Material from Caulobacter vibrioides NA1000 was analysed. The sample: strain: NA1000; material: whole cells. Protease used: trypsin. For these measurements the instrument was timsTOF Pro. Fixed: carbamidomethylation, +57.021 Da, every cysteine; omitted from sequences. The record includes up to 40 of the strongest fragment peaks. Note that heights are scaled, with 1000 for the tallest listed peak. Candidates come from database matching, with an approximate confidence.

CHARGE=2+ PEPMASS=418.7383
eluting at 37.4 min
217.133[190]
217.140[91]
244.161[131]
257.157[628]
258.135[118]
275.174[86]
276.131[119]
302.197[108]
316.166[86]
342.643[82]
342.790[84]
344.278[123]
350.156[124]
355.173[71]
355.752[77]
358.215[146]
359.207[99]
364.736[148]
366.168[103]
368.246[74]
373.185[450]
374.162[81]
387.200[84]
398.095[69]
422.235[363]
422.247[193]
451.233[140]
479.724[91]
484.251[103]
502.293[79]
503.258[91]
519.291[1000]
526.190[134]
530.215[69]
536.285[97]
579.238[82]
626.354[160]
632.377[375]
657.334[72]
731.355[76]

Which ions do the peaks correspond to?
- 275.174: y2
- 358.215: FLP internal
- 373.185: PFQ internal
- 422.235: y3
- 519.291: y4
- 632.377: y5

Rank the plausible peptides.
GFLPFQK
P(correct): 0.95

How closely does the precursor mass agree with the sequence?
Referenced to the computed m/z of 418.7369, the error is +3.4 ppm.